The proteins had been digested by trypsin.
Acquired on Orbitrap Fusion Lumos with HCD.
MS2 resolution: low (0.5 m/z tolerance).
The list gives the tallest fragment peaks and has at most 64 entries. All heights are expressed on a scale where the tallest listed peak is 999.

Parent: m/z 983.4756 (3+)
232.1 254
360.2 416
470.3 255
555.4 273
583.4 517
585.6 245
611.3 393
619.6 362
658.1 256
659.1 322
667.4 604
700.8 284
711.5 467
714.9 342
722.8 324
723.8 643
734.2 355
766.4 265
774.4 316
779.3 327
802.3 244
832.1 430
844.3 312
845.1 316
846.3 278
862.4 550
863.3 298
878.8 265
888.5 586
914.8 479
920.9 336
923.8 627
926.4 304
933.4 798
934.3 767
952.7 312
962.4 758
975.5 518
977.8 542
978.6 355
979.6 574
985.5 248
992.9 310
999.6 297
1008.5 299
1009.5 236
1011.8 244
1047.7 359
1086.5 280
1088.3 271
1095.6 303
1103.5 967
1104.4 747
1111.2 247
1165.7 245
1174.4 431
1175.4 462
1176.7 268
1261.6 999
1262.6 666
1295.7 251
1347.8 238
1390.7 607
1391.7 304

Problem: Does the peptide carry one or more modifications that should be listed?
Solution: Yes: carbamidomethylation on C9 and carbamidomethylation on C22.

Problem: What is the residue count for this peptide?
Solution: 26 residues long.

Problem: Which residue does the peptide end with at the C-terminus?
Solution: Arginine, i.e. R.

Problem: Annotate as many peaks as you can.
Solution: 232.1 -> y2+ | 360.2 -> y3+ | 470.3 -> b4+ | 555.4 -> a5+ | 583.4 -> b5+ | 711.5 -> b6+ | 734.2 -> y6+ | 862.4 -> y7+ | 863.3 -> y7+ isotope | 923.8 -> b16++ | 933.4 -> y8+ | 977.8 -> parent-H2O+++ | 999.6 -> b18-H2O++ | 1008.5 -> b18++ | 1086.5 -> y10-NH3+ | 1103.5 -> y10+ | 1104.4 -> y10+ isotope | 1165.7 -> b21++ | 1174.4 -> y11+ | 1261.6 -> y12+ | 1262.6 -> y12+ isotope | 1390.7 -> y13+ | 1391.7 -> y13+ isotope

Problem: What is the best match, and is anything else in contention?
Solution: RGQQLKDSC[+57.0215]MQILESAGLAQDC[+57.0215]VQGR - secure

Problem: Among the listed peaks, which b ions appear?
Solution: b4, b5, b6, b16, b18 and b21.

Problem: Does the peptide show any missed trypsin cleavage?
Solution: It contains 2, located after R1 and K6.

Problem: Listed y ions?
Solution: y2, y3, y6, y7, y8, y10, y11, y12 and y13.

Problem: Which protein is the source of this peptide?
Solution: Myosin IA (hum-5, G5ECZ0), residues 656 to 681.